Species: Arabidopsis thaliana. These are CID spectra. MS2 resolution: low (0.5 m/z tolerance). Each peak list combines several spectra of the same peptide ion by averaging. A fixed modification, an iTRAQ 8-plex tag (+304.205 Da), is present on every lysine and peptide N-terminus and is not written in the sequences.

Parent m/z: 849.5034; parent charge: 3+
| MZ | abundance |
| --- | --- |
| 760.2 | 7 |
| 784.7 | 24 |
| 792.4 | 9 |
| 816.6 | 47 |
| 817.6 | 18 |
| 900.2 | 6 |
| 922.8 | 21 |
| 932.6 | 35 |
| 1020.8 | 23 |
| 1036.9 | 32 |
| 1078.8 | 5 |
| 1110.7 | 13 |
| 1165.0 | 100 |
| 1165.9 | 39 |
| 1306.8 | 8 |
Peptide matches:
1. AVDIIGFGTGAEVEKK, 90%
Mods: only the fixed ones
Chemical formula: C94[13C]21H192N27[15N]3O33
Intensity explained: 38%
Backbone bonds with an ion: 5 of 15
Protein: Leucine aminopeptidase 1 (LAP1, P30184)
Location: 176-191
Organism: Arabidopsis thaliana
Fragment ions:
b5 816.6
b5 isotope 817.6
y12 2+ 922.8
b7 1020.8
y14 2+ 1036.9
b11 1306.8